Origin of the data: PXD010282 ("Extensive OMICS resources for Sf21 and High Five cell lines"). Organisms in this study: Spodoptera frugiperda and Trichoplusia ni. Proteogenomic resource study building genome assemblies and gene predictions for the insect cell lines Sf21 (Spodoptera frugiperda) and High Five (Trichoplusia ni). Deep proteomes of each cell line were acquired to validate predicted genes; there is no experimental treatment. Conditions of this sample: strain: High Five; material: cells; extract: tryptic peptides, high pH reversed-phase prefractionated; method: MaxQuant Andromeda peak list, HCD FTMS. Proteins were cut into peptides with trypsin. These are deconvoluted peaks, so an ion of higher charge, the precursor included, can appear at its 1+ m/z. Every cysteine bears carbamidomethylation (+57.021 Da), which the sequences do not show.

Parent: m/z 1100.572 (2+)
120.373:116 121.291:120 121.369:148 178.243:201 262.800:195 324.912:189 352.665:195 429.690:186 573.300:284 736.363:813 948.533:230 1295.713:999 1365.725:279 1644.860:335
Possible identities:
#1 SLVQQSDFPHLLVYGPSGAGK	strong, 90%
Modifications: none | Monoisotopic mass: 2199.1324 Da | Intensity explained: 69% | Bond coverage: 6 of 20 | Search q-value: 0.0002 | Observed mass: 2199.129 Da | Order taken from the database: S1-Q5, S6-F8, P9-L11, G15-K21
Assignments: [(573.30, "y7"), (736.36, "y8"), (948.53, "y10"), (1295.71, "y13"), (1365.73, "b12"), (1644.86, "y16")]